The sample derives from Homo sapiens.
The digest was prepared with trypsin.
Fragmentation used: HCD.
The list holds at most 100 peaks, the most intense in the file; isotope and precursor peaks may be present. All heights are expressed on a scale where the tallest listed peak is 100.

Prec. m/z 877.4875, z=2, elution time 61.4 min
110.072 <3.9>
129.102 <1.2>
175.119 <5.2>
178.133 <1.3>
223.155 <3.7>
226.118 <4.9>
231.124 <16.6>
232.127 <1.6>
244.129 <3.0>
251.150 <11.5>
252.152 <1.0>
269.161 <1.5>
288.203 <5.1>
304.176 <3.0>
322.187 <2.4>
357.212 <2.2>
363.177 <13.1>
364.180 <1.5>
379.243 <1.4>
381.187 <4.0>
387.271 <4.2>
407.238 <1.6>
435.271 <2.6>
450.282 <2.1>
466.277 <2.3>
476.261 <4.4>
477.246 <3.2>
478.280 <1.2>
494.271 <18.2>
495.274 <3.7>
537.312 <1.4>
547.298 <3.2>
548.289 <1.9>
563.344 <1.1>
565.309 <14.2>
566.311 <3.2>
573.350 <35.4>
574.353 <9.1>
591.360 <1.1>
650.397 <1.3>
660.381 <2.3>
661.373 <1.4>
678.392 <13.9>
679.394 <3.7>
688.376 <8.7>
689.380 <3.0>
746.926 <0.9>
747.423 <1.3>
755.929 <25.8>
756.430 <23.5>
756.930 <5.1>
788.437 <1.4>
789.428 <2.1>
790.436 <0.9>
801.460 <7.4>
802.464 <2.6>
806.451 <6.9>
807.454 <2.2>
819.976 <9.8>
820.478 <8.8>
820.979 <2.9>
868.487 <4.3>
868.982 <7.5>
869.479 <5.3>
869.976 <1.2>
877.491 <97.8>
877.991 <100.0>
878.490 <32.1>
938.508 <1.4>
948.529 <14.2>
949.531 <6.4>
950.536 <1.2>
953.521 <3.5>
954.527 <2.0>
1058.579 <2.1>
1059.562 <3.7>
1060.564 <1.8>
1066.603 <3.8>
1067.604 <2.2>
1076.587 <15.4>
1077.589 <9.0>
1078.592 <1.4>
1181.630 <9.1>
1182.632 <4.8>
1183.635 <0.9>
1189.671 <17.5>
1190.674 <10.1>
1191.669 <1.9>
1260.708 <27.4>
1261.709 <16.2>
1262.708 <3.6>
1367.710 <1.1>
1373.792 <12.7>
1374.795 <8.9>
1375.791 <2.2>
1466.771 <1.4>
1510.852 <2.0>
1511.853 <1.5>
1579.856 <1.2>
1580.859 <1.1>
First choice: DKHLALQFIDWVLR [firm]
Chemical formula: C83H128N22O20; Explained intensity: 95%; Backbone bonds with an ion: 13 of 13; Neutral mass: 1752.960 Da
Ions assigned:
  175.119 y1+
  288.203 y2+
  387.271 y3+
  573.350 y4+
  688.376 y5+
  801.460 y6+
  948.529 y7+
  1076.587 y8+
  1189.671 y9+
  1260.708 y10+
  1373.792 y11+
  1510.852 y12+
  755.929 y12++
  819.976 y13++
  244.129 b2+
  381.187 b3+
  494.271 b4+
  565.309 b5+
  678.392 b6+
  806.451 b7+
  953.521 b8+
  1066.603 b9+
  1181.630 b10+
  1367.710 b11+
  1466.771 b12+
  1579.856 b13+
  1058.579 y8-H2O+
  1059.562 y8-NH3+
  746.926 y12-H2O++
  226.118 b2-H2O+
  363.177 b3-H2O+
  476.261 b4-H2O+
  477.246 b4-NH3+
  547.298 b5-H2O+
  660.381 b6-H2O+
  788.437 b7-H2O+
  789.428 b7-NH3+
  466.277 a4+
  537.312 a5+
  650.397 a6+
  868.487 p-H2O++
  868.982 p-NH3++
  877.491 p++
  223.155 int HL-CO
  251.150 int HL
  322.187 int HLA
  379.243 int KHL
  435.271 int HLAL
  450.282 int KHLA
  110.072 Imm-H
  252.152 int HL 13C
  364.180 b3-H2O+ 13C
  495.274 b4+ 13C
  566.311 b5+ 13C
  574.353 y4+ 13C
  679.394 b6+ 13C
  689.380 y5+ 13C
  747.423 y12-H2O++ 13C
  756.430 y12++ 13C
  756.930 y12++ 13C2
  790.436 b7-NH3+ 13C
  802.464 y6+ 13C
  807.454 b7+ 13C
  820.478 y13++ 13C
  820.979 y13++ 13C2
  869.479 p-NH3++ 13C
  869.976 p-NH3++ 13C2
  877.991 p++ 13C
  878.490 p++ 13C2
  949.531 y7+ 13C
  950.536 y7+ 13C2
  954.527 b8+ 13C
  1060.564 y8-NH3+ 13C
  1067.604 b9+ 13C
  1077.589 y8+ 13C
  1078.592 y8+ 13C2
  1182.632 b10+ 13C
  1183.635 b10+ 13C2
  1190.674 y9+ 13C
  1191.669 y9+ 13C2
  1261.709 y10+ 13C
  1262.708 y10+ 13C2
  1374.795 y11+ 13C
  1375.791 y11+ 13C2
  1511.853 y12+ 13C
  1580.859 b13+ 13C